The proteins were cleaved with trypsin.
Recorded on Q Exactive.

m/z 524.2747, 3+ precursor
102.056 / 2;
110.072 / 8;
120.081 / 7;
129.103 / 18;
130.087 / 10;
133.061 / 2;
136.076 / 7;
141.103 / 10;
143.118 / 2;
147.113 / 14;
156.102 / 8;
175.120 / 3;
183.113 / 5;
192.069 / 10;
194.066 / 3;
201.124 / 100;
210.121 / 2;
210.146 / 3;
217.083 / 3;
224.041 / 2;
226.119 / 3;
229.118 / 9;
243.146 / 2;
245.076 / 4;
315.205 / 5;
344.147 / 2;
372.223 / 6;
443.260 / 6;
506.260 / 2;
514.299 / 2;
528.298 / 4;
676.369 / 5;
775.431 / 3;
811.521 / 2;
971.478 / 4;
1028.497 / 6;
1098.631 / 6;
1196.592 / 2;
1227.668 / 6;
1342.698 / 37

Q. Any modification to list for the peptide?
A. No reportable modification.

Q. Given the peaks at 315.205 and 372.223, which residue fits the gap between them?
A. A gap of 57.018 fits glycine (G), residue mass 57.021.

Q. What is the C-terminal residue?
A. K = lysine.

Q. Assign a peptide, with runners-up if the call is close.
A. {"DIDEATDRVIAGPAK": 0.99}

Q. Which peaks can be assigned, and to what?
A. y1 = 147.113 | y3 = 315.205 | y4 = 372.223 | y5 = 443.260 | y8 = 811.521 | y10++ = 514.299 | y11 = 1098.631 | y12 = 1227.668 | y13 = 1342.698 | b2 = 229.118 | b3 = 344.147 | y1-H2O = 129.103 | y1-NH3 = 130.087 | a2 = 201.124 | TD internal = 217.083 | AGP internal = 226.119 | DE internal = 245.076 | E immonium = 102.056

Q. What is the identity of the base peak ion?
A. Identity of m/z 201.124: a2 - the first 2 residues (DI), charge 1+, minus CO.

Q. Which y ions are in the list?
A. y1, y3, y4, y5, y8, y10, y11, y12 and y13.